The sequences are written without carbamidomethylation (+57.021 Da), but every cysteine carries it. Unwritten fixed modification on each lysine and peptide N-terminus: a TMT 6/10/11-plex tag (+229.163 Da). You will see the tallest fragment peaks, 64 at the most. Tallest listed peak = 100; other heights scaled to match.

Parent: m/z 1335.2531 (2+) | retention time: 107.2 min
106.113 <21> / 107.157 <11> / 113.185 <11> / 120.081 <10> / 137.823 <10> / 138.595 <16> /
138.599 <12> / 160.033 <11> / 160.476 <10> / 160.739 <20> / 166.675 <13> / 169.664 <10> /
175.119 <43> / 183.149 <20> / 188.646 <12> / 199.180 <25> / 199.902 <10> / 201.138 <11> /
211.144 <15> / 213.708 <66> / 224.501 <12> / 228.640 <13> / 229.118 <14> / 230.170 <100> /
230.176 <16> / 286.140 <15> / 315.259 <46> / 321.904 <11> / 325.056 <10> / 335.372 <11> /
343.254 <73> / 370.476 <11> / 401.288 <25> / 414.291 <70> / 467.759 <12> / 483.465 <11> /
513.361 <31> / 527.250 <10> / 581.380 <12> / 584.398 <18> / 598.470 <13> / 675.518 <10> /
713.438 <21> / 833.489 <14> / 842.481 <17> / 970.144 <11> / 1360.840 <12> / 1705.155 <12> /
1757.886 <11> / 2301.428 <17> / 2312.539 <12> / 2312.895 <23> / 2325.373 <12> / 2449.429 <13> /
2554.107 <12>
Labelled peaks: y1 +R = 175.119 | y3 +LI = 401.288 | y7 = 833.489 | b1 +L = 343.254 | b2 +A = 414.291 | b3 +V = 513.361 | b4 +A = 584.398 | b5 +E = 713.438 | b6 +E = 842.481 | a1 = 315.259 | DGL internal = 286.140 | imm. F = 120.081 | cleaved tag = 230.170
Putative peptide: LAVAEELNIPILSEDGLFDLIR [0.90]
Formula: C119[13C]4H202N27[15N]O37 | Calculated mass: 2668.4890 Da | Precursor error: +1.0 ppm | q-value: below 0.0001 | Source protein: Replication factor C subunit 1 (Gnf1, P35600) | Location: 289-310 | Neutral mass: 2668.492 Da | Order taken from the database: L7-D15, G16-D19

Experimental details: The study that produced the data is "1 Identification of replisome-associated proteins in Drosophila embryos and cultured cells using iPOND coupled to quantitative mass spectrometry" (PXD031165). Organism: Drosophila melanogaster. Sample details: material: whole embryos; time: 3-5 h after egg laying (post-MZT); extract: iPOND streptavidin pull-down of EdU-labelled nascent chromatin; multiplexed conditions: EdU pulse and thymidine chase replicates. The protease used was trypsin. Fragmented using HCD.